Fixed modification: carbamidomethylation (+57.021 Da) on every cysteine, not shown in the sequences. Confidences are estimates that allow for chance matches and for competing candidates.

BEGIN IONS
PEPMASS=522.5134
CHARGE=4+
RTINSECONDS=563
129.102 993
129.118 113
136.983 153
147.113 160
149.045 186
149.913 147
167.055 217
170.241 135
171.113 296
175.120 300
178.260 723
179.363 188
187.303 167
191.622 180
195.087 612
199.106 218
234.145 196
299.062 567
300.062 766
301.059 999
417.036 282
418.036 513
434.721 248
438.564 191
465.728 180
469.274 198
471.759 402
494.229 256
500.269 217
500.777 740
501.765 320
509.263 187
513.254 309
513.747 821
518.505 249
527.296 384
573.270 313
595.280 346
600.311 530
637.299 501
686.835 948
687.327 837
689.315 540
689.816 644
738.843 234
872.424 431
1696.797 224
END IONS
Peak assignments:
129.10 b2²⁺
687.33 y6
689.82 y12²⁺ iso1
689.32 y12²⁺
595.28 y10²⁺
573.27 y5
494.23 y8²⁺
738.84 y13²⁺
500.27 b9²⁺
147.11 y1
Rank 1: KKEPQVSTTTHYNHMGTK
Probability correct: 0.99
Modified residues: none | Elemental formula: C89H143N27O29S | Calculated mass: 2086.0266 Da | Share of listed intensity explained: 25% | Backbone bonds with an ion: 9 of 17 | Organism: Mus musculus | Neutral mass: 2086.024 Da

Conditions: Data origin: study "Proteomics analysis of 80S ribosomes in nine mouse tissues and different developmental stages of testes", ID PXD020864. The biological source of the sample is Mus musculus. Conditions of this sample: material: brain; time: adult; extract: 80S ribosome (monosome) proteins. Digest: trypsin. Fragmentation was carried out by HCD, with Orbitrap Fusion Lumos as the instrument.